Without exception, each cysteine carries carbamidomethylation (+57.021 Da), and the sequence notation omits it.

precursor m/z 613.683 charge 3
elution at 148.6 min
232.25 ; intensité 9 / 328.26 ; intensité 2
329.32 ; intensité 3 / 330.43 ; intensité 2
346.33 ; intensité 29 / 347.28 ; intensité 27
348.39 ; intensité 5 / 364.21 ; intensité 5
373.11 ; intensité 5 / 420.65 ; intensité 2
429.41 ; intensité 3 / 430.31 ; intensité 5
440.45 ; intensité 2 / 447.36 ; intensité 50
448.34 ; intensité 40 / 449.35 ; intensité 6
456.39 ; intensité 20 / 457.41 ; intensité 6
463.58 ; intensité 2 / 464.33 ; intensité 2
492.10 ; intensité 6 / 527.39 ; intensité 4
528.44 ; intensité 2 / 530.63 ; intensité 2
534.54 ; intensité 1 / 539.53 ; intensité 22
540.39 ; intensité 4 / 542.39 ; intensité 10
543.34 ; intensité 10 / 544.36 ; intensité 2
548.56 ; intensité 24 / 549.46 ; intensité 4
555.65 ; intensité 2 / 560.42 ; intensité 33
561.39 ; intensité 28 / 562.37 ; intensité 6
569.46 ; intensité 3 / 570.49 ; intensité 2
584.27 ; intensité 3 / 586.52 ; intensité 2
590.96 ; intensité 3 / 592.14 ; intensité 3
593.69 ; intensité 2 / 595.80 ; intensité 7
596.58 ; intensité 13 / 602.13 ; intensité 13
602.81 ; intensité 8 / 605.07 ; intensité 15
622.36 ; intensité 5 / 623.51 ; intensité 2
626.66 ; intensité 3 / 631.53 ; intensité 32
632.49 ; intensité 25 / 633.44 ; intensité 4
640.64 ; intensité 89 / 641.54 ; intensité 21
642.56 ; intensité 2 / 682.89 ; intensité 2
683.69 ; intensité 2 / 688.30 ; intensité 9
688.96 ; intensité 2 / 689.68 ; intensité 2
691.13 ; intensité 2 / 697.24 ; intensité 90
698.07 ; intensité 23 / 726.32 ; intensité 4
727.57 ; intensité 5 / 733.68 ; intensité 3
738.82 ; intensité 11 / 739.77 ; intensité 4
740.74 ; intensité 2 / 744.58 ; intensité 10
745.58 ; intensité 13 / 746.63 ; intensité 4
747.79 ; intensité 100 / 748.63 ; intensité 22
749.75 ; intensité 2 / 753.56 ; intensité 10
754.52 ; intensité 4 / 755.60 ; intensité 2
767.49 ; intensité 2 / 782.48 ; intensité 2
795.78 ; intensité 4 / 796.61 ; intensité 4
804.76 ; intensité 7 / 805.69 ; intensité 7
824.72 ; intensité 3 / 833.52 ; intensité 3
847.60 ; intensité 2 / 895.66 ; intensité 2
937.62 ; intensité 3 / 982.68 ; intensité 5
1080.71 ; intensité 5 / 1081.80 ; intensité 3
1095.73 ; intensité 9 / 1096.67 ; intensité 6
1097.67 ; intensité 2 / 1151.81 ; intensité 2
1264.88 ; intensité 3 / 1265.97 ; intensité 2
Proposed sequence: KVDLPDNLSIIALTNGR
Certainty: 0.99
Formula: C80H139N23O26
Matched intensity: 59%
Bonds covered: 10 of 16
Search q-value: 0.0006
Taxon: Amphora coffeiformis
Observed mass: 1838.027 Da
Order not shown by the fragments: K1-L4, P5-N7, G16-R17
Ion assignments:
232.25	y2
328.26	y3-H2O
329.32	y3-NH3
346.33	y3
430.31	y4-NH3
447.36	y4
456.39	b4
457.41	b4 13C
539.53	b10-H2O^2
542.39	y5-H2O
543.34	y5-NH3
544.36	y5-NH3 13C
548.56	b10^2
560.42	y5
605.07	b11^2
631.53	y6
640.64	b12^2
688.30	b13-H2O^2
697.24	b13^2
727.57	y7-NH3
738.82	b14-H2O^2
744.58	y7
747.79	b14^2
782.48	b7
804.76	b15^2
895.66	b8
982.68	b9
1095.73	b10
1096.67	b10 13C

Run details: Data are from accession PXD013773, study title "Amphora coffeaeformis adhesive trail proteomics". In terms of species, the sample is from Amphora coffeiformis. Peptides were produced with trypsin as the protease. Fragmented using CID. Low-resolution MS/MS; allow 0.5 m/z on fragment masses.